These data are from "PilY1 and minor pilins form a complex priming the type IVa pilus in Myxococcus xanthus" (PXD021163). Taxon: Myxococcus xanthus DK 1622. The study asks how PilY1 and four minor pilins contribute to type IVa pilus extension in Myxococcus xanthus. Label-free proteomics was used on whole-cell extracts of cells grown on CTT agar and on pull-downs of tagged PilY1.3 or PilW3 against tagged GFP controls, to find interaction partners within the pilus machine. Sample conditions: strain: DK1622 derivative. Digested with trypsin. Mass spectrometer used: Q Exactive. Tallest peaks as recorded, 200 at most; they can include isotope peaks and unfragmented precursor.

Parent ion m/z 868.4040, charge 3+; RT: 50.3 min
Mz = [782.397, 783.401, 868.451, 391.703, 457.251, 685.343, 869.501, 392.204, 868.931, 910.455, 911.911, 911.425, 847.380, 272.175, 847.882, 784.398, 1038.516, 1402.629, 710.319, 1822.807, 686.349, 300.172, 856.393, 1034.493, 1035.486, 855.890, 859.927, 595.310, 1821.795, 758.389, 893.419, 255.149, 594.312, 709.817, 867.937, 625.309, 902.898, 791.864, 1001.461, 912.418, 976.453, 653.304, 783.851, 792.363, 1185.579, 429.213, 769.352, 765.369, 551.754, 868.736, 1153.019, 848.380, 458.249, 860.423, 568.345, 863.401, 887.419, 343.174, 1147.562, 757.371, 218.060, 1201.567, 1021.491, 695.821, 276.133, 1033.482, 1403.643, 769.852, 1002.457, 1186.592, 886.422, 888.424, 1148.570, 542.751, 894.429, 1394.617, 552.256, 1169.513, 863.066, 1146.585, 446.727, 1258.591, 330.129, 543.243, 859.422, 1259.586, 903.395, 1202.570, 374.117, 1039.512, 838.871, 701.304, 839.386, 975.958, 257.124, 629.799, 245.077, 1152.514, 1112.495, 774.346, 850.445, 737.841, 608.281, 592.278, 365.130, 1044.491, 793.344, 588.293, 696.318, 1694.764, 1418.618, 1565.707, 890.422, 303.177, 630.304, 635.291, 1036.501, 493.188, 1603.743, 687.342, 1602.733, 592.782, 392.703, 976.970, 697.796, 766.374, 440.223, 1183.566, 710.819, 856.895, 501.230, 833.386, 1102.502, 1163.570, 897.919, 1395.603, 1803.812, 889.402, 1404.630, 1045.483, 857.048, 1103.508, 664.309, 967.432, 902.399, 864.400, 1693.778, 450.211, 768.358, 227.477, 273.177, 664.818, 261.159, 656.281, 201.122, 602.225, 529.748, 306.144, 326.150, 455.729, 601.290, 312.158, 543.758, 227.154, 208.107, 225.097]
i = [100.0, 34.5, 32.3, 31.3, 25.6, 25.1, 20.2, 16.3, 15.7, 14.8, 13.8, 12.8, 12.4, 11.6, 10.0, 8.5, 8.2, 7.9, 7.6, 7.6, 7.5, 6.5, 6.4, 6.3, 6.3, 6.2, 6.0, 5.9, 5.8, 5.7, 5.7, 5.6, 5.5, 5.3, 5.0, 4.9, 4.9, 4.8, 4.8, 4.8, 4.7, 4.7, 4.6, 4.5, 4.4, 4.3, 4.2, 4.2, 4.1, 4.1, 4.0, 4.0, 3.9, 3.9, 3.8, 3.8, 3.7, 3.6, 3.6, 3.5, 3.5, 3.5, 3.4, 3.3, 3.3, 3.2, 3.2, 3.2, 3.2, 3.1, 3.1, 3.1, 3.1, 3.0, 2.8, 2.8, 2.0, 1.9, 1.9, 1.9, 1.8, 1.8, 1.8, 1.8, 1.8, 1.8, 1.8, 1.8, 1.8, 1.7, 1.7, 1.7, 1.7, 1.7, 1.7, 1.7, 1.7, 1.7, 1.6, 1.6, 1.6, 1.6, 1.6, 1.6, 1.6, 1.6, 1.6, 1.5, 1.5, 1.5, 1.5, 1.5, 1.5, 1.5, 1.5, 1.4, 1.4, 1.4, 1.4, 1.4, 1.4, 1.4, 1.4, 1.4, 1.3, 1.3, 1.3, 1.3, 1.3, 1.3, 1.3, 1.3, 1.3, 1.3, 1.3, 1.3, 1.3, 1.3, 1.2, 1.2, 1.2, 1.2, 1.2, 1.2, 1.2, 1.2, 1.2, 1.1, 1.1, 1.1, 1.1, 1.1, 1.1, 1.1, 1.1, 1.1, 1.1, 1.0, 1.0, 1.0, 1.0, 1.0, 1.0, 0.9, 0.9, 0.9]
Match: WLESHGPGHTVGC[Carbamidomethyl]FQQPPMPGGAR (confident, 98%)
Mods: carbamidomethylation on C13; Formula: C114H167N35O32S2; Error: -2.2 ppm; Source protein: Cephalosporin hydroxylase family protein (MXAN_4410, Q1D442); Residues: 16-39; Organism: Myxococcus xanthus; Observed mass: 2602.190 Da; Order taken from the database: W1-L2, P7-H9, P20-G21, G22-R24
Interpreted peaks:
782.397: y8
783.401: y8 13C
391.703: y8^2
457.251: y5
685.343: y7
392.204: y8^2 13C
910.455: y9
911.425: b16^2
847.380: b15^2
272.175: a2
847.882: b15^2 13C
784.398: y8 13C2
1038.516: y10
1402.629: y13
710.319: b6
1822.807: b16 13C
686.349: y7 13C
300.172: b2
1821.795: b16
893.419: y9-NH3
709.817: b13^2
625.309: a5
902.898: b16-NH3^2
1001.461: b9
653.304: b5
1185.579: y11
429.213: b3
765.369: y8-NH3
551.754: b10^2
1153.019: y22^2 13C
848.380: b15^2 13C2
343.174: y7^2
218.060: internal-GC[Carbamidomethyl]
1201.567: b11
1021.491: y10-NH3
276.133: internal-FQ
1403.643: y13 13C
1002.457: b9 13C
1186.592: y11 13C
542.751: b10-H2O^2
894.429: y9-NH3 13C
552.256: b10^2 13C
1258.591: b12
1259.586: b12 13C
903.395: b16-NH3^2 13C
1202.570: b11 13C
1039.512: y10 13C
838.871: b15-NH3^2
975.958: y19^2
257.124: internal-QQ
629.799: b12^2
1152.514: y22^2
774.346: b14-H2O^2
592.278: b11-H2O^2
365.130: internal-GC[Carbamidomethyl]F
1044.491: y20^2
588.293: y6
1418.618: b13
1565.707: b14
890.422: y17-NH3^2
303.177: y3
630.304: b12^2 13C
635.291: b5-H2O
493.188: internal-GC[Carbamidomethyl]FQ
1603.743: y15 13C
1602.733: y15
592.782: b11-H2O^2 13C
392.703: y8^2 13C2
766.374: y8-NH3 13C
440.223: y5-NH3
1183.566: b11-H2O
501.230: b9^2
1102.502: b10
1803.812: b16-H2O
1103.508: b10 13C
967.432: y19-NH3^2
902.399: b16-H2O^2
1693.778: b15
273.177: a2 13C
201.122: internal-TV
326.150: internal-PPM
455.729: y9^2
601.290: b11^2
225.097: internal-SH